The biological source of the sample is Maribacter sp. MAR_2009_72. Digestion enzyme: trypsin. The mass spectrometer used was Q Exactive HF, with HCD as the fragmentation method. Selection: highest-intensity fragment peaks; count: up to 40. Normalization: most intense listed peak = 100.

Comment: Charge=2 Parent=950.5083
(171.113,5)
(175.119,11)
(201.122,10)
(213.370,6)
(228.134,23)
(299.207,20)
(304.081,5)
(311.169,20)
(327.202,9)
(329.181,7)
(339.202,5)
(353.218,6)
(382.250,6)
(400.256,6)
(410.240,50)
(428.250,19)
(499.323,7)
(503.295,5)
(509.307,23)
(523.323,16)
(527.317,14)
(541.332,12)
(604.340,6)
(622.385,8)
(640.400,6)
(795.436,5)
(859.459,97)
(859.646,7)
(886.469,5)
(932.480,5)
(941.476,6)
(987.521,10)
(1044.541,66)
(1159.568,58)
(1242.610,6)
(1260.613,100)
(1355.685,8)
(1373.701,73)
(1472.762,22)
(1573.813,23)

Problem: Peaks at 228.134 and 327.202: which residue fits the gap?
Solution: The gap amounts to 99.068; the matching residue is valine (V) at residue mass 99.068.

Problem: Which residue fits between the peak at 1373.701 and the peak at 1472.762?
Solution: The interval measures 99.061 and matches valine (V), residue mass 99.068.

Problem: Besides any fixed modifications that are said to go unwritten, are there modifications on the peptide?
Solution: Yes: deamidation on N9.

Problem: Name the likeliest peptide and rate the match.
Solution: {"VAGVTVLTN(+0.98)GQPGTTSQIR": 0.99}

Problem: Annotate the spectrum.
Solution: b2 171.113, y1 175.119, int(VT) 201.122, b3 228.134, a4 299.207, int(SQI-H2O) 311.169, b4 327.202, int(SQI) 329.181, a5 400.256, b5-H2O 410.240, b5 428.250, a6 499.323, y4 503.295, b6-H2O 509.307, b6 527.317, y5 604.340, b7-H2O 622.385, b7 640.400, y8 859.459, y9 987.521, y10 1044.541, y11 1159.568, y12-H2O 1242.610, y12 1260.613, y13-H2O 1355.685, y13 1373.701, y14 1472.762, y15 1573.813

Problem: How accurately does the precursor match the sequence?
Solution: Referenced to the computed m/z of 950.5104, the error is -2.2 ppm.

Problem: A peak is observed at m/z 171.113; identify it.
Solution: The peak at m/z 171.113 is assigned to b2, which represents the first 2 residues (VA), charge 1+.

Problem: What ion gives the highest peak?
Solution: What appears at m/z 1260.613 is y12, namely the last 12 residues (TNGQPGTTSQIR), charge 1+.